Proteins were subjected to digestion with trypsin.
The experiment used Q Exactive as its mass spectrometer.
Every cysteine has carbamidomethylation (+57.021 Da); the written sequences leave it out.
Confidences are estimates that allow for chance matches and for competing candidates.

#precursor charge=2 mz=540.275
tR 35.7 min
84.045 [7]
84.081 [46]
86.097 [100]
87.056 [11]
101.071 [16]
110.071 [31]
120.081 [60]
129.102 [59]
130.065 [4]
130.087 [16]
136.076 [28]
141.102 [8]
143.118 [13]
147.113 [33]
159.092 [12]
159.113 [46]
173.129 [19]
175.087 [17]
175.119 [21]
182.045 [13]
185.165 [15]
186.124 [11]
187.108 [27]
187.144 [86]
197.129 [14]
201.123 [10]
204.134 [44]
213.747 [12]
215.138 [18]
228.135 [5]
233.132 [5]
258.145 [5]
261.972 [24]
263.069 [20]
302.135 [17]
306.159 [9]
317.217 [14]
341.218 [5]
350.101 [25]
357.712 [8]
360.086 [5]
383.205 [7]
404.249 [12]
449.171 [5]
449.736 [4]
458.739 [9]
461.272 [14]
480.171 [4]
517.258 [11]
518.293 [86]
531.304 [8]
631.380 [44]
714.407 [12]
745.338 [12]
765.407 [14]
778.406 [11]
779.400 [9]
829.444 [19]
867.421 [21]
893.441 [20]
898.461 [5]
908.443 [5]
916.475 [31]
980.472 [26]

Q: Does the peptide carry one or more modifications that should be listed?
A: Yes, report oxidation on M4.

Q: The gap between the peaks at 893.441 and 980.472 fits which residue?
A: The difference is 87.031, which corresponds to serine (S), residue mass 87.032.

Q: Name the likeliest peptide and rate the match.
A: VSDM(ox)LGGSLGK (confidence 99%)

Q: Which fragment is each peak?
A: [(147.113, "y1"), (204.134, "y2"), (317.217, "y3"), (404.249, "y4"), (461.272, "y5"), (518.293, "y6"), (631.380, "y7"), (778.406, "y8"), (893.441, "y9"), (980.472, "y10"), (187.108, "b2"), (302.135, "b3"), (449.171, "b4"), (129.102, "y1-H2O"), (130.087, "y1-NH3"), (186.124, "y2-H2O"), (829.444, "y9-CH4SO"), (916.475, "y10-CH4SO"), (159.113, "a2"), (228.135, "int(LGG)"), (258.145, "int(GSL)"), (350.101, "int(SDM(ox))"), (84.081, "imm K-NH3"), (86.097, "imm L/I")]

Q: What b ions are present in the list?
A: b2, b3 and b4.

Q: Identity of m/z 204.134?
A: Assignment for m/z 204.134: y2, i.e. the last 2 residues (GK), charge 1+.

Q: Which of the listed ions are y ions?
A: y1, y2, y3, y4, y5, y6, y7, y8, y9 and y10.

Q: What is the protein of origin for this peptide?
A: Dolichyl-diphosphooligosaccharide--protein glycosyltransferase subunit 2 (DPMN_069810, A0A9D3YZQ2), residues 289 to 299.